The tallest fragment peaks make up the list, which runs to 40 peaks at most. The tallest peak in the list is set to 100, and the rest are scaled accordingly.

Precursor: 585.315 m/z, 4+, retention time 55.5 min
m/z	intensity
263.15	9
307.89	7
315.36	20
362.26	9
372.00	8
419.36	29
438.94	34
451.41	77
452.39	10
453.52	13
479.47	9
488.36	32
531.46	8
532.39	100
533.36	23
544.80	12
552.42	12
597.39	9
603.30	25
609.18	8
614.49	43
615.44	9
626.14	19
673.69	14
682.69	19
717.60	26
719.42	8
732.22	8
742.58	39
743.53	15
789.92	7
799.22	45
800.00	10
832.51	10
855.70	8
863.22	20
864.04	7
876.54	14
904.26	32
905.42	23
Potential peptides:
  [iTRAQ8plex]-NLPIYSEEIVDM[Oxidation]YK[iTRAQ8plex] (confidence 99%)
Mods: an iTRAQ 8-plex tag on the N-terminus, oxidation on M12 and an iTRAQ 8-plex tag on K14; Chemical formula: C92[13C]14H168N22[15N]2O32S; Protein match: Myosin-9 (Myh9, Q62812); Position in protein: 126-139; Measured neutral mass: 2337.231 Da
Ions assigned:
532.39 b2
451.41 y1
799.22 y10++
614.49 y2
742.58 b4
438.94 y4++
488.36 y5++
904.26 y12++
419.36 b1
717.60 y9++
533.36 b2 iso1
863.22 b12++
682.69 b9++
626.14 b8++
876.54 y4
673.69 b9-H2O++ or y8++
453.52 b5++
552.42 b7-H2O++
452.39 y1 iso1
597.39 y2-NH3
615.44 y2 iso1
855.70 y11++
609.18 y7++
732.22 b10++
307.89 y2++

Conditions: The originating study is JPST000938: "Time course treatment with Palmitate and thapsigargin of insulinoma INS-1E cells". The sample comes from Rattus rattus. Conditions of this sample: material: INS-1E insulinoma cells; strain: INS-1E. Enzyme: trypsin. The instrument in this experiment was LTQ Orbitrap Velos; ions were fragmented by CID. Fragments were measured at unit resolution, so match them within 0.5 m/z.